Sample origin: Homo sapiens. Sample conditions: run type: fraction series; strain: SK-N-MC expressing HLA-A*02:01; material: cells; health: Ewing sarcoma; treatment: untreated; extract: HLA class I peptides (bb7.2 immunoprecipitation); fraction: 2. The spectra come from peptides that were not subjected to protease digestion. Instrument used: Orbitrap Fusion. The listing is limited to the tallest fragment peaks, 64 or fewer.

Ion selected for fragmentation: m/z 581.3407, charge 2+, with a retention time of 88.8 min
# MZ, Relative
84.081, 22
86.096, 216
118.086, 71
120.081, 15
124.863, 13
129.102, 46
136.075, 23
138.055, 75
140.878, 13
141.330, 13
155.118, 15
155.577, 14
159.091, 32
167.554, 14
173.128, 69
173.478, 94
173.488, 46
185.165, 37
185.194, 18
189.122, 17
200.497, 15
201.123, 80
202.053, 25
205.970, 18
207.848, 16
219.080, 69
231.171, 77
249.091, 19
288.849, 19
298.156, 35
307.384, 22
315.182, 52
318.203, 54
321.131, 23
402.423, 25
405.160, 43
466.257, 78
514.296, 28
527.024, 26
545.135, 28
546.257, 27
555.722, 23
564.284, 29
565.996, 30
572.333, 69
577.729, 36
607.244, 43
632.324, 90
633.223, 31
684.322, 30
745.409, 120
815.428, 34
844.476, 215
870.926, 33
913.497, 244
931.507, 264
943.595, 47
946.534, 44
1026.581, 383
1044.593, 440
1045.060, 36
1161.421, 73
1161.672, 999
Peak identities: y1 = 118.09, y2 = 231.17, y3 = 318.20, y8 = 943.60, b2 = 219.08, b3 = 405.16, b5 = 632.32, b6 = 745.41, b7 = 844.48, b8 = 931.51, b8++ = 466.26, b9 = 1044.59, b8-H2O = 913.50, b9-H2O = 1026.58, parent-H2O++ = 572.33, parent = 1161.67, SL-CO internal = 173.13, SL internal = 201.12, WK internal = 315.18, imm(K-NH3) = 84.08, imm(L/I) = 86.10, imm(W) = 159.09
Candidate sequences:
  AM(ox)WKVIVSLV [secure]
Modified residues: oxidation on M2
Elemental formula: C55H92N12O13S
Theoretical neutral mass: 1160.6628 Da
Precursor error: +3.5 ppm
Bond coverage: 7 of 9
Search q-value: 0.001
Organism: Homo sapiens
Measured neutral mass: 1160.667 Da
Order not fixed by the main ion series: A1-M2, K4-V5